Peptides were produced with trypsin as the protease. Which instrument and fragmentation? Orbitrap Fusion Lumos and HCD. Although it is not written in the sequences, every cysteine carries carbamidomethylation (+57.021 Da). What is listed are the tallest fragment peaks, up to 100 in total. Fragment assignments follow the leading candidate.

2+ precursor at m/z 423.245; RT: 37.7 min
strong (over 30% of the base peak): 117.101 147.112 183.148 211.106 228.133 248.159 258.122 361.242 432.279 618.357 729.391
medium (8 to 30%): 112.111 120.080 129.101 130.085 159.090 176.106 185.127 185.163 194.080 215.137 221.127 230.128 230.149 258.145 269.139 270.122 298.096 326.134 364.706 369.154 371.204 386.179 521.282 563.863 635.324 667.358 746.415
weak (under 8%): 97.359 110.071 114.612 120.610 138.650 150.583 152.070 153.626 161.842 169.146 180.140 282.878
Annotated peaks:
129.101 y1-H2O
130.085 y1-NH3
147.112 y1
159.090 imm. W
185.127 internal AL
211.106 b2-NH3
215.137 internal LT
228.133 b2
230.128 internal WA-CO
230.149 y2-H2O
248.159 y2
258.122 internal WA
361.242 y3
364.706 y6-H2O++
371.204 internal WAL
386.179 internal QWA
432.279 y4
618.357 y5
729.391 y6-NH3
746.415 y6
Best match: VQWALTK (0.99)
Modified residues: none
Chemical formula: C40H64N10O10
Calculated mass: 844.4807 Da
Share of listed intensity explained: 63%
Backbone bonds with an ion: 6 of 6
Observed mass: 844.475 Da
Order not fixed by the main ion series: none